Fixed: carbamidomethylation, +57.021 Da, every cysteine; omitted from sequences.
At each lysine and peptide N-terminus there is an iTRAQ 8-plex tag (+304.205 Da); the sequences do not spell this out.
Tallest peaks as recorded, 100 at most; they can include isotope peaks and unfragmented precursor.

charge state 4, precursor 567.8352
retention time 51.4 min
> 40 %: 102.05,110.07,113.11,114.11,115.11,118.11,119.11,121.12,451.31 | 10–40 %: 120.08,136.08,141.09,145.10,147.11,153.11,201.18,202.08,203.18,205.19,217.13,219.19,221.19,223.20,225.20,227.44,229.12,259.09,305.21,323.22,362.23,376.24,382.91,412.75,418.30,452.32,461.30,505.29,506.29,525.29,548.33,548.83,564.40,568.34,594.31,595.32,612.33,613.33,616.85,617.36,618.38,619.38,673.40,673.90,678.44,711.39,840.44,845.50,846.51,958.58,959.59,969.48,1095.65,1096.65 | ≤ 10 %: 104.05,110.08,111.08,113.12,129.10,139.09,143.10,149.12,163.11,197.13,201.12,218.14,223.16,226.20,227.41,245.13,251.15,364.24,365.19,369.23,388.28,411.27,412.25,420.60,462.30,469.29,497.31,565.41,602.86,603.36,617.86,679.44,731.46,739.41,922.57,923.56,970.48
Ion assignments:
451.31,y1 +K
564.40,y2 +L
923.56,y5 +MVE
376.24,b1 +A
505.29,b2 +E
618.38,b3 +L
731.46,b4 +I
845.50,b5 +N
958.58,b6 +I
1095.65,b7 +H
548.33,b7 2+
616.85,b8 2+ +H
673.40,b9 2+ +L
365.19,int. NIH
102.05,imm E
104.05,imm M
110.07,imm H
305.21,whole tag
113.11,reporter ion
113.12,reporter ion
114.11,reporter ion
115.11,reporter ion
118.11,reporter ion
119.11,reporter ion
121.12,reporter ion
111.08,imm H 13C
452.32,y1 13C
506.29,b2 13C
565.41,y2 13C
619.38,b3 13C
673.90,b9 2+ 13C
846.51,b5 13C
959.59,b6 13C
1096.65,b7 13C
Top candidate: AELINIHHLMVELK (confidence 99%)
Precursor error: -7.4 ppm; Intensity explained: 53%; Backbone bonds with an ion: 11 of 13; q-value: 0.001; Neutral mass: 2267.312 Da; Order not shown by the fragments: M10-E12
Likely co-fragmented peptide: GYSVEEVSNLVKPFGGLK/5 at m/z 567.93, with b3 612.33, y4 678.44, b5 840.44, y6 922.57, b6 969.48

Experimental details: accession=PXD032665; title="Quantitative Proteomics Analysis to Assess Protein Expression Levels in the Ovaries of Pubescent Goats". The sample originates from Capra hircus. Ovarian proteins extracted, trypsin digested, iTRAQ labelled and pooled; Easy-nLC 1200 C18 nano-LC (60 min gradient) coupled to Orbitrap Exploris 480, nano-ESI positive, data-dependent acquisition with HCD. Sample conditions: strain: Anhui white goat; material: ovary; itraq mix: prepubertal and pubertal ovaries. Proteins were digested with trypsin.